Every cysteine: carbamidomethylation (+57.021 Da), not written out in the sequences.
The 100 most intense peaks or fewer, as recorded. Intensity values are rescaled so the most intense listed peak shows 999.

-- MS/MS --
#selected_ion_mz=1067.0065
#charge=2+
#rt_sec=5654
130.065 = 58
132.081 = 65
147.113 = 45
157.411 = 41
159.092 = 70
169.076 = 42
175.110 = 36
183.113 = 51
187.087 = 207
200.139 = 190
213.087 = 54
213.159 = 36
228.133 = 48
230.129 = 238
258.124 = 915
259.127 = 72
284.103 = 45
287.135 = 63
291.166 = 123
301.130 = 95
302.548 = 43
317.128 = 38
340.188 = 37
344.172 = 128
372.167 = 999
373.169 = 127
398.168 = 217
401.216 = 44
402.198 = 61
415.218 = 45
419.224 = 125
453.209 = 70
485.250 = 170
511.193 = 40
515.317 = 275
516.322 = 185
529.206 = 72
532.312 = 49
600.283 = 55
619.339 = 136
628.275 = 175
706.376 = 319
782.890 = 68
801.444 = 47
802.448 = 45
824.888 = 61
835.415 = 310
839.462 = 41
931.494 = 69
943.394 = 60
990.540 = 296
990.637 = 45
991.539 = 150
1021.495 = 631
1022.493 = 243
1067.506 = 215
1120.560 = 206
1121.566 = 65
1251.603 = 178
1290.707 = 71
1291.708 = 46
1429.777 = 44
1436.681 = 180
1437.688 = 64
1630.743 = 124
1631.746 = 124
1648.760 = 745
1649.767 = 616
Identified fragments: y1 at 147.113, imm. W at 159.092, NL-CO internal at 200.139, PD internal at 213.087, NL internal at 228.133, a2 at 230.129, b2 at 258.124, b2 13C at 259.127, y3 at 291.166, WN internal at 301.130, GQM internal at 317.128, a3 at 344.172, b3 at 372.167, b3 13C at 373.169, PDGQ internal at 398.168, y4-H2O at 401.216, y4-NH3 at 402.198, y4 at 419.224, b4 at 485.250, PDGQM internal at 529.206, y5 at 532.312, y6 at 619.339, PDGQMV internal at 628.275, y7 at 706.376, y15++ at 824.888, y8 at 835.415, y9 at 1021.495, y9 13C at 1022.493, y10 at 1120.560, y10 13C at 1121.566, y11 at 1251.603, y13 at 1436.681, y13 13C at 1437.688, y15-H2O at 1630.743, y15-H2O 13C at 1631.746, y15 at 1648.760, y15 13C at 1649.767
Sequence: AWNLPDGQMVWESSLQGSK
Certainty: very high
Formula: C94H141N25O30S; Monoisotopic mass: 2131.9997 Da; Mass error: -0.6 ppm; Intensity explained: 76%; Bond coverage: 14 of 18; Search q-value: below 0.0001; Precursor neutral mass: 2131.998 Da

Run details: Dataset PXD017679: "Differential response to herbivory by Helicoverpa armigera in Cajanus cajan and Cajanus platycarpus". Material from Cajanus cajan was analysed. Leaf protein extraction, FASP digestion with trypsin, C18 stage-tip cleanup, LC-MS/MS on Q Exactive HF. The sample: material: leaf. Cleavage enzyme: trypsin. Spectra from Q Exactive HF.